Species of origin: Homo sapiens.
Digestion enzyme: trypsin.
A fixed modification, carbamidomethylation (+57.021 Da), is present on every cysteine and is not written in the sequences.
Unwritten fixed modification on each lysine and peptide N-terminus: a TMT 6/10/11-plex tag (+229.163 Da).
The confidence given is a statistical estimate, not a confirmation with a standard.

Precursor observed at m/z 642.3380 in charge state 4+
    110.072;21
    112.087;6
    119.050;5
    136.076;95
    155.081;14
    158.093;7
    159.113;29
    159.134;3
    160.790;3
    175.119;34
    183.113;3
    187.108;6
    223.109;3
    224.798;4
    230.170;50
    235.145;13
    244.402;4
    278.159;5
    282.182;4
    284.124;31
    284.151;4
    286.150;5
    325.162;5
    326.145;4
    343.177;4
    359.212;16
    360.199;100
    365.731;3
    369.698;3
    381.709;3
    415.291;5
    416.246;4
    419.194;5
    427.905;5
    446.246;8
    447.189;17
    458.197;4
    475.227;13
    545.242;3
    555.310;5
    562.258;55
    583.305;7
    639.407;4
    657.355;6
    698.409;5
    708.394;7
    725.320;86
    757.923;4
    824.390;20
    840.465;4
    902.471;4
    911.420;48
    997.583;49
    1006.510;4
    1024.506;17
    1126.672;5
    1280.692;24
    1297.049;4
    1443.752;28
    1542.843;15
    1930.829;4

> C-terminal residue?
Arginine (R).

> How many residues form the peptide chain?
A total of 19 residues.

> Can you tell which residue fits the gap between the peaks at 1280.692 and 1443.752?
The two peaks differ by 163.060; this matches tyrosine (Y), residue mass 163.063.

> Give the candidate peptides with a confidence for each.
1. ESHGKPGEYVLSVYSDGQR (0.99)

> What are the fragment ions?
110.07 [imm. H], 112.09 [imm. R-NH3], 136.08 [imm. Y], 155.08 [internal-PG], 158.09 [y1-NH3], 159.11 [internal-SV-CO], 175.12 [y1], 187.11 [internal-SV], 230.17 [intact tag], 284.12 [internal-PGE], 286.15 [y2-NH3], 359.21 [b1], 360.20 [y3], 446.25 [b2], 447.19 [internal-PGEY], 458.20 [y4-NH3], 475.23 [y4], 555.31 [a3], 562.26 [y5], 583.31 [b3], 725.32 [y6], 824.39 [y7], 911.42 [y8], 997.58 [b5], 1024.51 [y9], 1280.69 [b8], 1443.75 [b9], 1542.84 [b10]

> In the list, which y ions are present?
y1, y3, y4, y5, y6, y7, y8 and y9.

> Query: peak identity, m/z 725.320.
At m/z 725.320: y6, corresponding to the last 6 residues (YSDGQR), charge 1+.